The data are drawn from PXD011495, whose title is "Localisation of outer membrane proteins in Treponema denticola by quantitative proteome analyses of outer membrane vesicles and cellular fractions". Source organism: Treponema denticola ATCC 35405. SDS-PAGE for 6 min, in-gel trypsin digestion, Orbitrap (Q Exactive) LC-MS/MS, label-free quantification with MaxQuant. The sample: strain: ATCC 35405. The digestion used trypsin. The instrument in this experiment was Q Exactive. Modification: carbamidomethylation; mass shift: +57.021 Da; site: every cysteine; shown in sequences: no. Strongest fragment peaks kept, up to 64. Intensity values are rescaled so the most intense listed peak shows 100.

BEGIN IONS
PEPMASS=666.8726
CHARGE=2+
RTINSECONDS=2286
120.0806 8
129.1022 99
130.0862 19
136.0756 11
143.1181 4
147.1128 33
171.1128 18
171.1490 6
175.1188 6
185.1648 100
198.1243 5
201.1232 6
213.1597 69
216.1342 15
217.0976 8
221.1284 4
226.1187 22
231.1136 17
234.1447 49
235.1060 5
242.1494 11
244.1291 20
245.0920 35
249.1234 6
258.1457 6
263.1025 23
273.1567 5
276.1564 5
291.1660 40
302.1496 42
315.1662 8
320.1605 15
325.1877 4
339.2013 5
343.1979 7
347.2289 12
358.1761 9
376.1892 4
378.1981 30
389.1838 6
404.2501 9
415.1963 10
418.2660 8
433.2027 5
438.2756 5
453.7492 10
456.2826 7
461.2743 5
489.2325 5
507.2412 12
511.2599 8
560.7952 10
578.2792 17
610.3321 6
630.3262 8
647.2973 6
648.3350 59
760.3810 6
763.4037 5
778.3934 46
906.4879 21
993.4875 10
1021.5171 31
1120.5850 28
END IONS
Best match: LVVDKLSAESGSK (near certain, 99%)
Mods: none | Error: +0.8 ppm | Bonds covered: 11 of 12 | Taxon: Treponema denticola
Fragment assignments:
147.1128	y1
234.1447	y2
291.1660	y3
378.1981	y4
507.2412	y5
578.2792	y6
778.3934	y8
906.4879	y9
453.7492	y9++
1021.5171	y10
511.2599	y10++
1120.5850	y11
560.7952	y11++
610.3321	y12++
213.1597	b2
129.1022	y1-H2O
130.0862	y1-NH3
216.1342	y2-H2O
273.1567	y3-H2O
489.2325	y5-H2O
647.2973	y7-H2O
760.3810	y8-H2O
185.1648	a2
201.1232	internal-LS
244.1291	internal-DK
343.1979	internal-VDK
456.2826	internal-VDKL